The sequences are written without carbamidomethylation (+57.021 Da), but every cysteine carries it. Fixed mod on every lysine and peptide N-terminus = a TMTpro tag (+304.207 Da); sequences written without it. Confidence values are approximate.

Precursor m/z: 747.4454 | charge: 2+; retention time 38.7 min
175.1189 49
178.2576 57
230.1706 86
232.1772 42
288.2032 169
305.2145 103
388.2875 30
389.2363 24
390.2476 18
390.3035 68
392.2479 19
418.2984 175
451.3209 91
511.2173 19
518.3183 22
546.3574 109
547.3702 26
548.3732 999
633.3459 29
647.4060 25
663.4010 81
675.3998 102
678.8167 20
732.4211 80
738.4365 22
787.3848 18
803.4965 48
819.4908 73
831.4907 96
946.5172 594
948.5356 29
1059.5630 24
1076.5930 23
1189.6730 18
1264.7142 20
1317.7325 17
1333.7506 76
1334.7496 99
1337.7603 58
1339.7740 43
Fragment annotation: y1 +K = 451.3209, y2 +P = 548.3732, y3 +D = 663.4010, y5 +GV = 819.4908, y6 +E = 948.5356, y7 +Q = 1076.5930, b1 +L = 418.2984, b2 +Q = 546.3574, b3 +E = 675.3998, b4 +G = 732.4211, b5 +V = 831.4907, b6 +D = 946.5172, y7-NH3 = 1059.5630, a1 = 390.3035, a3 = 647.4060, a5 = 803.4965, precursor-H2O(2+) = 738.4365, cleaved tag = 305.2145
Match: LQEGVDPK
Match probability: 0.99
Mods: only the fixed ones; Elemental formula: C54[13C]14H114N12[15N]4O20; Theoretical neutral mass: 1492.8746 Da; Precursor mass error: +1.1 ppm; Backbone bonds with an ion: 7 of 7; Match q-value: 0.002; Organism: Mus musculus; Precursor neutral mass: 1492.876 Da; Order taken from the database: none

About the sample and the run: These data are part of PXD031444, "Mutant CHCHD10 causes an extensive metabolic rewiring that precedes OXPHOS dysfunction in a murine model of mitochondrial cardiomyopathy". The specimen is from Mus musculus. Recorded for this sample: material: heart. Proteins were proteolysed with trypsin. For these measurements the instrument was Orbitrap Fusion Lumos and fragmentation was done by HCD.